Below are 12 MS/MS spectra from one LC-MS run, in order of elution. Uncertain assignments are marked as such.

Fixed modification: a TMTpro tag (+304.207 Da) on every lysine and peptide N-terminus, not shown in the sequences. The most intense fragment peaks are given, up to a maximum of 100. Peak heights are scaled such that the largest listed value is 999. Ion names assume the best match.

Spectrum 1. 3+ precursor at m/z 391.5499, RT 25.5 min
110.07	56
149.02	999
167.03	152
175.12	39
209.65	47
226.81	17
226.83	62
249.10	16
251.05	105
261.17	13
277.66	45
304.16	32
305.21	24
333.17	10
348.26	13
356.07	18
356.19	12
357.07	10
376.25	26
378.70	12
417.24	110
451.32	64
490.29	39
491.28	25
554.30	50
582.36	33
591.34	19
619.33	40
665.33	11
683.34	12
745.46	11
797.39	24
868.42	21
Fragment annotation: 110.07 -> imm(H), 175.12 -> y1+, 277.66 -> y4++, 304.16 -> y2+, 305.21 -> cleaved tag, 333.17 -> y5-H2O++, 348.26 -> a1+, 376.25 -> b1+, 378.70 -> b4++, 417.24 -> y3+, 490.29 -> b2+, 554.30 -> y4+, 591.34 -> a3+, 619.33 -> b3+, 665.33 -> y5-H2O+, 683.34 -> y5+, 797.39 -> y6+
Suggested sequence: ANQ[+0.9840]HLER
Certainty: 80%
Runners-up: AN[+0.9840]QHLER (prob. 20%)
The fragments leave the site open.

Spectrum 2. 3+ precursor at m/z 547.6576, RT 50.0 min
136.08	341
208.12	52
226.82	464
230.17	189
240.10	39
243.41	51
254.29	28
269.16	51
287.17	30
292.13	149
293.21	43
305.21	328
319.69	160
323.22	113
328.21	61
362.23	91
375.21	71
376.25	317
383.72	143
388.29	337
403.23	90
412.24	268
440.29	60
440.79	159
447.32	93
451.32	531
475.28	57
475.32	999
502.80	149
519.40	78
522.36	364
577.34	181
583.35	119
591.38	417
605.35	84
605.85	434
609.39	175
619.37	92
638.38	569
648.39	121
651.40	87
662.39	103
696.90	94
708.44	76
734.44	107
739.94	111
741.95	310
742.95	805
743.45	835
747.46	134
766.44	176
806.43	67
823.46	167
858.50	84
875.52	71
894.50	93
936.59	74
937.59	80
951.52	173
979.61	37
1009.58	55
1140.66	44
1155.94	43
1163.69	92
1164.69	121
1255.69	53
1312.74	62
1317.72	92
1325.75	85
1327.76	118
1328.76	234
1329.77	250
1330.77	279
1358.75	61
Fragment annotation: 136.08 -> imm(Y), 305.21 -> cleaved tag, 376.25 -> b1+, 447.32 -> a2+, 451.32 -> y1+, 475.32 -> b2+, 522.36 -> y2+, 591.38 -> y3+, 638.38 -> b3+, 747.46 -> y5+, 766.44 -> b4+, 806.43 -> b5-NH3+, 823.46 -> b5+, 858.50 -> y7-NH3+, 875.52 -> y7+, 894.50 -> b6+, 951.52 -> b7+
Suggested sequence: AVYQGAGVS[-18.0106]AK
Certainty: 90%
Theoretical neutral mass: 1639.9543 Da
Matched intensity: 37%

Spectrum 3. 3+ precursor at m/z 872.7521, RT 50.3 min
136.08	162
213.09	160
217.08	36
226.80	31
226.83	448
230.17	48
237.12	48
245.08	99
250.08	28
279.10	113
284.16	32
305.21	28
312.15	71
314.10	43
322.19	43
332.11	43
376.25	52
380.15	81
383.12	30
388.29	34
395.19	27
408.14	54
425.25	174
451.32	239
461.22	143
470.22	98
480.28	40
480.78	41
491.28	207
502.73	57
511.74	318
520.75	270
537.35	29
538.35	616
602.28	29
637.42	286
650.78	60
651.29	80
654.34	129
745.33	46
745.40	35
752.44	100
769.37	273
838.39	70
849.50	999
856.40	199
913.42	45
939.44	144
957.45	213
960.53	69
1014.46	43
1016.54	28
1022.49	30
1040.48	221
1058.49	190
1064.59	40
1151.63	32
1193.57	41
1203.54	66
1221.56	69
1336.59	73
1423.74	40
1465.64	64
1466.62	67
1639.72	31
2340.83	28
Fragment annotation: 136.08 -> imm(Y), 213.09 -> internal PD, 217.08 -> internal ES, 245.08 -> internal DE, 279.10 -> internal DY, 305.21 -> cleaved tag, 312.15 -> internal PDV, 314.10 -> internal DES-H2O, 332.11 -> internal DES, 376.25 -> b1+, 380.15 -> internal TYD, 408.14 -> internal YDE, 425.25 -> y5++, 451.32 -> y1+, 480.28 -> y6-H2O++, 480.78 -> y6-H2O++ isotope, 491.28 -> b2+, 538.35 -> y2+, 637.42 -> y3+, 654.34 -> b3+, 752.44 -> y4+, 769.37 -> b4+, 838.39 -> b5-H2O+, 849.50 -> y5+, 856.40 -> b5+, 939.44 -> b6-H2O+, 957.45 -> b6+, 960.53 -> y6-NH3+, 1040.48 -> b7-H2O+, 1058.49 -> b7+, 1064.59 -> y7+, 1151.63 -> y8+, 1203.54 -> b8-H2O+, 1221.56 -> b8+, 1336.59 -> b9+, 1465.64 -> b10+
Suggested sequence: ADYN[+0.9840]STTYDESSQPDVSK
Certainty: 99%
Theoretical neutral mass: 2615.2372 Da
Matched intensity: 71%

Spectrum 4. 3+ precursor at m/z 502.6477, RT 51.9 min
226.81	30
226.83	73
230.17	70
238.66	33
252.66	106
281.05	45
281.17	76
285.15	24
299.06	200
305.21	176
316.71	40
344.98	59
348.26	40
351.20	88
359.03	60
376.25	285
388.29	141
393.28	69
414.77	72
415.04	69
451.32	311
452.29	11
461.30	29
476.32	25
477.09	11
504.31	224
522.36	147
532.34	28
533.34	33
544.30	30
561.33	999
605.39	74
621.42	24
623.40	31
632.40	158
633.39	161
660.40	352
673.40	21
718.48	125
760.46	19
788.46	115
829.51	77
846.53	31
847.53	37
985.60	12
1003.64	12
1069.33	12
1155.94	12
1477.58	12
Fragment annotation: 285.15 -> internal QGV, 305.21 -> cleaved tag, 348.26 -> a1+, 376.25 -> b1+, 414.77 -> y5-H2O++, 451.32 -> y1+, 476.32 -> a2+, 504.31 -> b2+, 522.36 -> y2+, 533.34 -> a3+, 544.30 -> b3-NH3+, 561.33 -> b3+, 605.39 -> y3+, 632.40 -> a4+, 660.40 -> b4+, 718.48 -> y4+, 760.46 -> a5+, 788.46 -> b5+, 829.51 -> y5-NH3+, 846.53 -> y5+, 985.60 -> y7-NH3+
Suggested sequence: AQGVQLT[-18.0106]AK
Certainty: 80%

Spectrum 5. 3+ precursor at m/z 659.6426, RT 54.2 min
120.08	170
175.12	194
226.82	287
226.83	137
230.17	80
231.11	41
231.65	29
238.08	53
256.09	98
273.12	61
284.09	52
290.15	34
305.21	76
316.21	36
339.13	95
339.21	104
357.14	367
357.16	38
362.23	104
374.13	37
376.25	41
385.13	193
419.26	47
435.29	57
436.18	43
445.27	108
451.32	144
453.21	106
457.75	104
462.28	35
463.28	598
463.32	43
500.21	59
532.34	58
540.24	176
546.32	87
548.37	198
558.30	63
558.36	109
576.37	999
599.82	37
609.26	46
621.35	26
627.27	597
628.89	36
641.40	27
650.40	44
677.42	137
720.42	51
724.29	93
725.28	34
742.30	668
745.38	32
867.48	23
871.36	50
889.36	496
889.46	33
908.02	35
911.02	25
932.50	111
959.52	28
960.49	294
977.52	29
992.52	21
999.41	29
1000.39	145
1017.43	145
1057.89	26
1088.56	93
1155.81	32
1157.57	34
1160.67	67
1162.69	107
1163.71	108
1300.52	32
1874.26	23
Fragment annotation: 120.08 -> imm(F), 175.12 -> y1+, 238.08 -> internal TN[-17.0265]G-H2O, 256.09 -> internal TN[-17.0265]G, 273.12 -> y2-NH3+, 284.09 -> internal N[-17.0265]GE, 290.15 -> y2+, 305.21 -> cleaved tag, 362.23 -> b1+, 385.13 -> internal TN[-17.0265]GE, 435.29 -> a2+, 436.18 -> y3-NH3+, 445.27 -> b2-H2O+, 453.21 -> y3+, 463.28 -> b2+, 500.21 -> y8-H2O++, 540.24 -> y4+, 548.37 -> a3+, 558.36 -> b3-H2O+, 576.37 -> b3+, 609.26 -> y5-H2O+, 627.27 -> y5+, 677.42 -> b4+, 724.29 -> y6-H2O+, 725.28 -> y6-NH3+, 742.30 -> y6+, 871.36 -> y7-H2O+, 889.36 -> y7+, 932.50 -> a7+, 960.49 -> b7+, 999.41 -> y8-H2O+, 1000.39 -> y8-NH3+, 1017.43 -> y8+, 1088.56 -> b8+
Suggested sequence: GTLTN[-17.0265]GEQFDSSYDR
Certainty: 70%

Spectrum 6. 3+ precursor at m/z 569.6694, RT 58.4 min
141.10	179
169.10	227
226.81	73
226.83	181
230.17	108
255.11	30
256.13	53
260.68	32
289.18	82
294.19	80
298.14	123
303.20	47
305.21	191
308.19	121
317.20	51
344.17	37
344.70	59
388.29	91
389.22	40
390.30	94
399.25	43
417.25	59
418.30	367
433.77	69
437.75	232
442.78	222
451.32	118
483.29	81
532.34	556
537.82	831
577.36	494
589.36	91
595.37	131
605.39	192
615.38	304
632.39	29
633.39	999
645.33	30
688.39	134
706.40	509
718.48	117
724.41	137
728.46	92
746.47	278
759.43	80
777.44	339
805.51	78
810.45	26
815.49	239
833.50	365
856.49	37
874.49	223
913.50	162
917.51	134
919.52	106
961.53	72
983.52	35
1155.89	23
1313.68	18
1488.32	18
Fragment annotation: none made
Suggested sequence: unknown

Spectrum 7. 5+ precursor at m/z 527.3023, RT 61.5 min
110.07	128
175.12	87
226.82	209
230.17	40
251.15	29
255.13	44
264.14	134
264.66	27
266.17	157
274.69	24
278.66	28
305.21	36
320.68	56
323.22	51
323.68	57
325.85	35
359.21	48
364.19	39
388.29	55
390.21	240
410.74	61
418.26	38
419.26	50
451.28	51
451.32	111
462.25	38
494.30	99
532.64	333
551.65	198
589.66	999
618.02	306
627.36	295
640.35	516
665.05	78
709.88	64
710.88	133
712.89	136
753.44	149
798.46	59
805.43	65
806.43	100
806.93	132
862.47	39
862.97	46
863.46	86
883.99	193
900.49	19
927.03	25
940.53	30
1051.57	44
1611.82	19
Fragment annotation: 110.07 -> imm(H), 175.12 -> y1+, 251.15 -> internal LH, 255.13 -> y4-H2O++, 264.14 -> y4++, 305.21 -> cleaved tag, 320.68 -> y5++, 390.21 -> y3+, 410.74 -> b4++, 418.26 -> b5+++, 451.28 -> b6+++, 494.30 -> b7+++, 532.64 -> b8+++, 551.65 -> b9+++, 589.66 -> b10+++, 627.36 -> b11+++, 640.35 -> y5+, 665.05 -> b12+++, 753.44 -> y6+, 798.46 -> b8++, 883.99 -> b10++, 940.53 -> b11++
Suggested sequence: RLMDKVEN[+0.9840]GNIILHTNR
Certainty: 90%
Theoretical neutral mass: 2631.4776 Da
Matched intensity: 64%

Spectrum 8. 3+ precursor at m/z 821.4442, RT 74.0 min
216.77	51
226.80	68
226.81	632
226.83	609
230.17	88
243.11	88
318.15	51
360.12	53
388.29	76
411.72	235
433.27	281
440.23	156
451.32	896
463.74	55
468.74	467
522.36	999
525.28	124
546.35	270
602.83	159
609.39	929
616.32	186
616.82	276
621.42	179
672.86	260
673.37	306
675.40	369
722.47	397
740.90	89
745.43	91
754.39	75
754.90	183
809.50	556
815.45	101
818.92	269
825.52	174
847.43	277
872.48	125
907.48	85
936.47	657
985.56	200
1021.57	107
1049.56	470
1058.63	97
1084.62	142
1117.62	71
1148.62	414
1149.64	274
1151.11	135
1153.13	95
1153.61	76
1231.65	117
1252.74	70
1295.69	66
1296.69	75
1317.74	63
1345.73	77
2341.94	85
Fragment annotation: 243.11 -> internal NQ, 433.27 -> b1+, 451.32 -> y1+, 522.36 -> y2+, 546.35 -> b2+, 609.39 -> y3+, 675.40 -> b3+, 722.47 -> y4+, 809.50 -> y5+, 872.48 -> b6-CH4SO+, 936.47 -> b6+, 985.56 -> b7-CH4SO+, 1021.57 -> a7+, 1049.56 -> b7+, 1084.62 -> b8-CH4SO+, 1148.62 -> b8+, 1295.69 -> b9+, 1296.69 -> b9+ isotope
Suggested sequence: QLEM[+15.9949]GGLVFDNQSLSAK via the M+1 peak
Certainty: 85%
Runners-up: QLEM[+15.9949]GGLVFDN[+0.9840]QSLSAK (prob. 10%)
The 1 Da shift has two readings: isotope or deamidation.
Theoretical neutral mass: 2460.3180 Da
Matched intensity: 52%

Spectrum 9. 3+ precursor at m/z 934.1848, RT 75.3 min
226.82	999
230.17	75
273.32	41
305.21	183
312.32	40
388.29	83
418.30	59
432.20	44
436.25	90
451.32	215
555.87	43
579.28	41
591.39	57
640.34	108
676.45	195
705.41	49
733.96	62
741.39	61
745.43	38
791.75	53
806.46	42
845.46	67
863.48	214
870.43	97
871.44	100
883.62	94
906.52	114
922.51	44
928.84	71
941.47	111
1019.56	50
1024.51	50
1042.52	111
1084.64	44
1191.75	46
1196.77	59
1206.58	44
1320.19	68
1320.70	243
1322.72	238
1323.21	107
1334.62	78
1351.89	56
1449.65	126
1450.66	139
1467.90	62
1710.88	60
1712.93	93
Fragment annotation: 305.21 -> cleaved tag, 436.25 -> b1+, 451.32 -> y1+, 591.39 -> y5++, 640.34 -> b3+, 676.45 -> y7++, 733.96 -> y8++, 741.39 -> b4+, 870.43 -> b5+, 871.44 -> b5+ isotope, 883.62 -> y2+, 941.47 -> b6+, 1024.51 -> b7-H2O+, 1042.52 -> b7+, 1334.62 -> b9+, 1351.89 -> y7+, 1449.65 -> b10+, 1450.66 -> b10+ isotope
Suggested sequence: MGFTEATYEN[+0.9840]GINALKK
Certainty: 90%
Theoretical neutral mass: 2799.5299 Da
Matched intensity: 37%

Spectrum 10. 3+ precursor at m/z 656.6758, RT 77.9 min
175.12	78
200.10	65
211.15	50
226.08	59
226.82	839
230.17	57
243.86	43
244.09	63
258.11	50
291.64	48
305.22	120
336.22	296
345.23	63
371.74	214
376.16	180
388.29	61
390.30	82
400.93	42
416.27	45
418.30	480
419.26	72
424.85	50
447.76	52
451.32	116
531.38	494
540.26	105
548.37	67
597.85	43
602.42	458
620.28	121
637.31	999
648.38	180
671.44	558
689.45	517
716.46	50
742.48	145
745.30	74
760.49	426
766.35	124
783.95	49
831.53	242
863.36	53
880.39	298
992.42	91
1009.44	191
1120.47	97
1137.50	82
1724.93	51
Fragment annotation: 175.12 -> y1+, 200.10 -> internal AQ, 226.08 -> internal EN-H2O, 244.09 -> internal EN, 258.11 -> internal QE, 305.22 -> cleaved tag, 376.16 -> y2-NH3+, 390.30 -> a1+, 418.30 -> b1+, 531.38 -> b2+, 540.26 -> y3+, 602.42 -> b3+, 620.28 -> y4-NH3+, 637.31 -> y4+, 671.44 -> b4-H2O+, 689.45 -> b4+, 742.48 -> b5-H2O+, 760.49 -> b5+, 766.35 -> y5+, 831.53 -> b6+, 863.36 -> y6-NH3+, 880.39 -> y6+, 992.42 -> y7-NH3+, 1009.44 -> y7+, 1120.47 -> y8-NH3+, 1137.50 -> y8+
Suggested sequence: LLASAAQENEPFW[+31.9898]R
Certainty: 90%
Theoretical neutral mass: 1967.0073 Da
Matched intensity: 71%

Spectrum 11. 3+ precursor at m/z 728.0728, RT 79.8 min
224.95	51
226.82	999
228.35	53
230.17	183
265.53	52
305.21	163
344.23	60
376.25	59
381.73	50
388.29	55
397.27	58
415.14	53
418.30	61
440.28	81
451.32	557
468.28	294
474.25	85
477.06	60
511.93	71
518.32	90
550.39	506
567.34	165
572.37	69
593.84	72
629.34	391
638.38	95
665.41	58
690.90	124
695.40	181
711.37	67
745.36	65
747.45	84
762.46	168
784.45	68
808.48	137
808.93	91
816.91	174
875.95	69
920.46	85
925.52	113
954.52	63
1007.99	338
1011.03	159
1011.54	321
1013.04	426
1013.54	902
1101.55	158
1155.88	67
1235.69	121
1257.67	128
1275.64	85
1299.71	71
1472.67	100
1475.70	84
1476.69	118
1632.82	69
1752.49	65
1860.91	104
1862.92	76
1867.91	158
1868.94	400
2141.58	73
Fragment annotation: 305.21 -> cleaved tag, 381.73 -> y4++, 440.28 -> a1+, 451.32 -> y1+, 468.28 -> b1+, 550.39 -> y2+, 567.34 -> b2+, 638.38 -> b3+, 665.41 -> y3+, 695.40 -> b4+, 762.46 -> y4+, 808.48 -> b5+, 925.52 -> y5+, 1101.55 -> y7-H2O+, 1257.67 -> b10+, 1275.64 -> y9+, 1632.82 -> b13+
Suggested sequence: YVAGIVGVGDYPDVK with a sodium ion in place of a proton (+21.982 Da) (unlocalised)
Certainty: 90%

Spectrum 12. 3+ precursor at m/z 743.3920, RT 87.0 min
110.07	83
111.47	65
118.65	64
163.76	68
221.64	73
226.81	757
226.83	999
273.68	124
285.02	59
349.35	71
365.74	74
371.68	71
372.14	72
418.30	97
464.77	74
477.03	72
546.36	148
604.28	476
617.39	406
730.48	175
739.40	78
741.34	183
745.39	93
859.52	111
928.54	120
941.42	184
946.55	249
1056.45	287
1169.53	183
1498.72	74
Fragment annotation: 110.07 -> imm(H), 418.30 -> b1+, 546.36 -> b2+, 604.28 -> y4+, 617.39 -> b3+, 730.48 -> b4+, 741.34 -> y5+, 859.52 -> b5+, 928.54 -> b6-H2O+, 941.42 -> y7+, 946.55 -> b6+, 1056.45 -> y8+, 1169.53 -> y9+
Suggested sequence: IQALESILDAEHPNW[+31.9898]R
Certainty: 85%
Theoretical neutral mass: 2227.1558 Da
Matched intensity: 48%

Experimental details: Proteolytic enzyme: trypsin. The measurements were made on Orbitrap Fusion Lumos.